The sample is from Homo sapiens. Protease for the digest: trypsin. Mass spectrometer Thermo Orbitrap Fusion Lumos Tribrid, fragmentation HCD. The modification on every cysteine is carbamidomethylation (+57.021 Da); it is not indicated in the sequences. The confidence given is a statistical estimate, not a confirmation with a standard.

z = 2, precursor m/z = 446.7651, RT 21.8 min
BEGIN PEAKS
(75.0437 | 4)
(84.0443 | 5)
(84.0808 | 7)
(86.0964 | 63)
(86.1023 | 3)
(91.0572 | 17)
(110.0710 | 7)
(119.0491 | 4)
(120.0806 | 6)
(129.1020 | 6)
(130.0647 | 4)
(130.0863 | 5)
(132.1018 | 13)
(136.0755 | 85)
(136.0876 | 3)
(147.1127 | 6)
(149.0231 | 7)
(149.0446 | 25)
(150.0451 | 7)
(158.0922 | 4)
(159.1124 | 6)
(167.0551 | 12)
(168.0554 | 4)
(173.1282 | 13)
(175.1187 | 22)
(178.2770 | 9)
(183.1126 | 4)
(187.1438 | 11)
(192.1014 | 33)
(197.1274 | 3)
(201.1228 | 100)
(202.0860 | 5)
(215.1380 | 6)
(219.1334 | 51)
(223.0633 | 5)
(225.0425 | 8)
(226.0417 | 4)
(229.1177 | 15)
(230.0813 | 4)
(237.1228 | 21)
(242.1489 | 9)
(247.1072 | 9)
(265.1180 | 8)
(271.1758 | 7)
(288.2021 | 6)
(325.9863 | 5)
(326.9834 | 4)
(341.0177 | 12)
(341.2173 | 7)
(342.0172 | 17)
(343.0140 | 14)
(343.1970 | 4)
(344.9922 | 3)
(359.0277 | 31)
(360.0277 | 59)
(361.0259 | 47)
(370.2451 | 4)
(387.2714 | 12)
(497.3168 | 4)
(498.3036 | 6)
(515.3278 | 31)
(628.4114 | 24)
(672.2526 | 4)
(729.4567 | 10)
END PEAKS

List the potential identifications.
YTIQVLR 0.99

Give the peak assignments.
y1 +R (175.1187), y2 +L (288.2021), y3 +V (387.2714), y4 +Q (515.3278), y5 +I (628.4114), y6 +T (729.4567), b2 +YT (265.1180), y1-NH3 (158.0922), y2-NH3 (271.1758), y3-NH3 (370.2451), y4-H2O (497.3168), y4-NH3 (498.3036), b2-H2O (247.1072), a2 (237.1228), internal IQV (341.2173), internal TIQ (343.1970), Q-NH3 immonium (84.0443), L/I immonium (86.0964), Y immonium (136.0755)

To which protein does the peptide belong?
Fibronectin (FN1, P02751), residues 1151 to 1157.

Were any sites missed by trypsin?
No missed sites.

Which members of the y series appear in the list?
y1, y2, y3, y4, y5 and y6.

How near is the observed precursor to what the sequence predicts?
The m/z should be 446.7662 in theory, so the error is -2.4 ppm.